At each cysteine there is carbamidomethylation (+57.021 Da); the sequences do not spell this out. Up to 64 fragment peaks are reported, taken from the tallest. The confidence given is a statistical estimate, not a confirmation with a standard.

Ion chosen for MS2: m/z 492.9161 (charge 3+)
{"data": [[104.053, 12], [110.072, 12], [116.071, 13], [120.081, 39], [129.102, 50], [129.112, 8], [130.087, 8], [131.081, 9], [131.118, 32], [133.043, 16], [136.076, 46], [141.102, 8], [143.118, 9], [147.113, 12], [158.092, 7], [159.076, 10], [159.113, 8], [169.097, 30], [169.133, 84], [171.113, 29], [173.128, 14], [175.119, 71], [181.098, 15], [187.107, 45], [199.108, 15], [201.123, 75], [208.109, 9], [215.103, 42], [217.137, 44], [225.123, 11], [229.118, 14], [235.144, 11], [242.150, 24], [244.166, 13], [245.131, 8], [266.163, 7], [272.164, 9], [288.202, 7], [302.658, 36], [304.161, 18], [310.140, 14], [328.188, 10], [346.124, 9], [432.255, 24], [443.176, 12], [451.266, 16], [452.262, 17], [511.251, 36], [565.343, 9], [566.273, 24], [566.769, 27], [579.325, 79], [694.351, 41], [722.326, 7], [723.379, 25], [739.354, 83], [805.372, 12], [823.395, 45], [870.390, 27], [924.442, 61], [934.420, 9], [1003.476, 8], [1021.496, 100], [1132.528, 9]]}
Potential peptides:
- VDIQPTEDFKER: secure
Modified residues: none
Molecular formula: C64H101N17O23
Bond coverage: 10 of 11
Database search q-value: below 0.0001
Protein: Glutamate dehydrogenase (A0A068Y8H1)
Position in protein: 449-460
Protein's organism: Echinococcus multilocularis
Neutral mass: 1475.726 Da
Stretches of unproven order: V1-D2
Explained peaks: 175.119 y1, 304.161 y2, 432.255 y3, 579.325 y4, 694.351 y5, 823.395 y6, 924.442 y7, 1021.496 y8, 511.251 y8++, 215.103 b2, 328.188 b3, 158.092 y1-NH3, 1003.476 y8-H2O, 1132.528 y9-NH3, 566.273 y9-H2O++, 566.769 y9-NH3++, 187.107 a2, 171.113 PT-CO internal, 181.098 PT-H2O internal, 199.108 PT internal, 201.123 DI-CO internal, 229.118 DI internal, 242.150 IQ internal, 346.124 TED internal, 443.176 PTED internal, 120.081 Imm-F, 129.112 Imm-R

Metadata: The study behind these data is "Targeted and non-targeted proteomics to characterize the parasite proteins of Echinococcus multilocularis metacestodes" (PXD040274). Derived from Echinococcus multilocularis. Recorded for this sample: material: metacestode vesicle tissue; method: nanoLC C18, Q Exactive, data-dependent label-free. The peptides result from digestion with trypsin. MS2 fragmentation method: HCD.